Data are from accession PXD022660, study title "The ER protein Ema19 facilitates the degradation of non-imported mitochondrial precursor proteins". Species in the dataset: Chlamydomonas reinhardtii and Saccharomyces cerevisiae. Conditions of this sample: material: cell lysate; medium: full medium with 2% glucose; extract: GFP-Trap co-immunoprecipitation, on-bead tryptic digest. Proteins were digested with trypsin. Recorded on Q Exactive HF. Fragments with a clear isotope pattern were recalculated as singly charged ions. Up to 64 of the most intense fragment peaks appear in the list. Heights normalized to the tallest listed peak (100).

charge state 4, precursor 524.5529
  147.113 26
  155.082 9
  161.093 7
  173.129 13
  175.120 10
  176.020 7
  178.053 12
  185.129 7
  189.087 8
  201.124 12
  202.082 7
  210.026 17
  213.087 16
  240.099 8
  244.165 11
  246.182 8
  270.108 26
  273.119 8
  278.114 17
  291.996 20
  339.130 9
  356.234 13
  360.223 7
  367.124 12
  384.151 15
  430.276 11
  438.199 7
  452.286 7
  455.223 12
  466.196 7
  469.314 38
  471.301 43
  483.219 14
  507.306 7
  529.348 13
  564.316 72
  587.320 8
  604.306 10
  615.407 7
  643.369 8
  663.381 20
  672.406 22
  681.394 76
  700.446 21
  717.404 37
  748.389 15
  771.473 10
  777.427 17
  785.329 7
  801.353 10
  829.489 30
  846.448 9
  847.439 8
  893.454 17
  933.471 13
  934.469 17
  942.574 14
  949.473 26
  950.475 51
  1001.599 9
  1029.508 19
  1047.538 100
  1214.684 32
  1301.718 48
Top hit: KNILPDLSSNALETKPARK
ID confidence: 0.99
Alternative assignments: nothing close
Formula: C91H159N27O29 | Calculated monoisotopic mass: 2094.1797 Da | Precursor mass error: +1.3 ppm | Intensity explained: 31% | Cleavages seen: 10 of 18 | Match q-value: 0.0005 | Source protein: Nuclear segregation protein BFR1 (BFR1, P38934) | Residues: 308-326 | Observed mass: 2094.182 Da | Order not shown by the fragments: K1-L4, P5-D6, S9-N10, T14-K15, P16-R18
Peak identities:
  147.113 26 (y1)
  155.082 9 (unassigned)
  161.093 7 (unassigned)
  173.129 13 (unassigned)
  175.120 10 (unassigned)
  176.020 7 (unassigned)
  178.053 12 (unassigned)
  185.129 7 (unassigned)
  189.087 8 (unassigned)
  201.124 12 (unassigned)
  202.082 7 (unassigned)
  210.026 17 (unassigned)
  213.087 16 (unassigned)
  240.099 8 (unassigned)
  244.165 11 (unassigned)
  246.182 8 (unassigned)
  270.108 26 (unassigned)
  273.119 8 (internal-SNA)
  278.114 17 (unassigned)
  291.996 20 (unassigned)
  339.130 9 (unassigned)
  356.234 13 (unassigned)
  360.223 7 (unassigned)
  367.124 12 (unassigned)
  384.151 15 (unassigned)
  430.276 11 (unassigned)
  438.199 7 (unassigned)
  452.286 7 (b4-NH3)
  455.223 12 (unassigned)
  466.196 7 (unassigned)
  469.314 38 (b4)
  471.301 43 (y4)
  483.219 14 (unassigned)
  507.306 7 (y9^2)
  529.348 13 (unassigned)
  564.316 72 (unassigned)
  587.320 8 (unassigned)
  604.306 10 (unassigned)
  615.407 7 (unassigned)
  643.369 8 (unassigned)
  663.381 20 (b6-H2O)
  672.406 22 (unassigned)
  681.394 76 (b6)
  700.446 21 (y6)
  717.404 37 (unassigned)
  748.389 15 (unassigned)
  771.473 10 (unassigned)
  777.427 17 (unassigned)
  785.329 7 (unassigned)
  801.353 10 (unassigned)
  829.489 30 (y7)
  846.448 9 (unassigned)
  847.439 8 (unassigned)
  893.454 17 (unassigned)
  933.471 13 (unassigned)
  934.469 17 (unassigned)
  942.574 14 (y8)
  949.473 26 (unassigned)
  950.475 51 (unassigned)
  1001.599 9 (unassigned)
  1029.508 19 (unassigned)
  1047.538 100 (unassigned)
  1214.684 32 (y11)
  1301.718 48 (y12)